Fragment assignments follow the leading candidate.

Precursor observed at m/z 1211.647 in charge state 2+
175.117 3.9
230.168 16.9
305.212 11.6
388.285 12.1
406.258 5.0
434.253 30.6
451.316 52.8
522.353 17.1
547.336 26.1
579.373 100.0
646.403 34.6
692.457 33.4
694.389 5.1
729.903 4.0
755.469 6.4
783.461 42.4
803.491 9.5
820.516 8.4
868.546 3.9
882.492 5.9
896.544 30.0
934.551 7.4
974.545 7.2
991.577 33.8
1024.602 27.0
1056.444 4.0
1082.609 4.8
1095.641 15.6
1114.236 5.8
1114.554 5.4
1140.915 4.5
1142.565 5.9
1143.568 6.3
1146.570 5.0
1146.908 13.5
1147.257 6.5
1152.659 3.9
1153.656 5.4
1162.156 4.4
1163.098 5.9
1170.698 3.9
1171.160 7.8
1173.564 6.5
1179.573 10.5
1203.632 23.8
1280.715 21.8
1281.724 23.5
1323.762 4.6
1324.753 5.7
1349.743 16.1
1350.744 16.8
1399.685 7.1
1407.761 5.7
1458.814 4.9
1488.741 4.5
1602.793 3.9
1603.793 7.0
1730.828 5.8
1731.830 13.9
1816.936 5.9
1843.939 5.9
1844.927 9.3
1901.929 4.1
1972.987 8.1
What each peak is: [(451.32, "y1 +K[TMTpro]"), (522.35, "y2 +A"), (579.37, "y3 +G"), (692.46, "y4 +I"), (820.52, "y5 +Q"), (934.55, "y6 +N"), (991.58, "y7 +G"), (1142.57, "y8 +C[Trioxidation]"), (434.25, "b1 +[TMTpro]-E"), (547.34, "b2 +I"), (646.40, "b3 +V"), (783.46, "b4 +H"), (896.54, "b5 +I"), (1024.60, "b6 +Q"), (1095.64, "b7 +A"), (1152.66, "b8 +G"), (1280.72, "b9 +Q"), (1488.74, "b11 +C[Trioxidation]G"), (1730.83, "b13 +NQ"), (803.49, "y5-17"), (974.55, "y7-17"), (406.26, "a1"), (755.47, "a4"), (868.55, "a5"), (305.21, "tag ion"), (1143.57, "y8 iso1"), (1153.66, "b8 iso1"), (1281.72, "b9 iso1")]
Peptide: [TMTpro]-EIVHIQAGQC[Trioxidation]GNQIGAK[TMTpro] - 45% / [TMTpro]-EIVHLQAGQC[Trioxidation]GNQIGAK[TMTpro] - 45%
Measured neutral mass: 2421.279 Da

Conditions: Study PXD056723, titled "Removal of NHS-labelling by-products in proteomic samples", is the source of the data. The study covers Homo sapiens and Bos taurus. Sample details: strain: Expi293; material: cell line tryptic peptides; treatment: pooled quench conditions; extract: phosphopeptide enriched (Zr IMAC); pooled channels: Tris, hydroxylamine, methylamine quench. The proteins underwent trypsin digestion. Measured on Orbitrap Ascend (HCD).